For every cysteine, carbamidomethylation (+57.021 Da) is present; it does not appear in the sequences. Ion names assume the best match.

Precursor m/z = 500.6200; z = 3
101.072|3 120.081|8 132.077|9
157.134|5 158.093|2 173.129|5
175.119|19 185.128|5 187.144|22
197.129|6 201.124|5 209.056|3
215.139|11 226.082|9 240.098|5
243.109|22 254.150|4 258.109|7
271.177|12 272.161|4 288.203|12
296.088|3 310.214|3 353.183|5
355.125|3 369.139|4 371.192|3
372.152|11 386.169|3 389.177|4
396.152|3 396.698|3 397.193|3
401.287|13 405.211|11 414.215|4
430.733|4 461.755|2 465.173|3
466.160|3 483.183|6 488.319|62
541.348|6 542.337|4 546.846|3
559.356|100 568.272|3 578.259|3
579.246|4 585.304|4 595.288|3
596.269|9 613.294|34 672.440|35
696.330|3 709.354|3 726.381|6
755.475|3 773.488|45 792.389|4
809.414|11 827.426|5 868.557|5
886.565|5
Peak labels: 175.12 y1 +R | 288.20 y2 +L | 401.29 y3 +I | 488.32 y4 +S | 559.36 y5 +A | 672.44 y6 +L | 773.49 y7 +T | 886.57 y8 +L | 243.11 b2 +NQ | 372.15 b3 +E | 613.29 b5 +QL | 726.38 b6 +L | 827.43 b7 +T | 158.09 y1-NH3 | 271.18 y2-NH3 | 541.35 y5-H2O | 755.48 y7-H2O | 868.56 y8-H2O | 226.08 b2-NH3 | 355.13 b3-NH3 | 483.18 b4-NH3 | 595.29 b5-H2O | 596.27 b5-NH3 | 709.35 b6-NH3 | 809.41 b7-H2O | 585.30 a5 | 157.13 int. LA-CO | 173.13 int. SI-CO | 185.13 int. LA | 187.14 int. LT-CO | 197.13 int. LT-H2O | 201.12 int. SI | 215.14 int. LT | 240.10 int. QE-H2O | 254.15 int. LAS-H2O | 258.11 int. QE | 272.16 int. LAS | 353.18 int. EQL-H2O | 371.19 int. EQL | 386.17 int. QEQ | 101.07 imm Q
Sequence: NQEQLLTLASILR at M+1 - very likely
Formula: C65H115N19O21
Matched intensity: 85%
From protein: Heme-binding protein 2 (HEBP2, Q9Y5Z4)
Residues: 151-163
Measured neutral mass: 1498.838 Da (M+1 peak)
Order not shown by the fragments: N1-Q2, Q4-L5

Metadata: Source organism: Homo sapiens. Conditions of this sample: material: prostate tissue, FFPE radical prostatectomy; method: Super-SILAC spike-in standard, Q Exactive; extract: whole cell protein extract, FASP digest, SAX fractionation. Enzymatic digestion was performed using trypsin. The fragmentation method was HCD.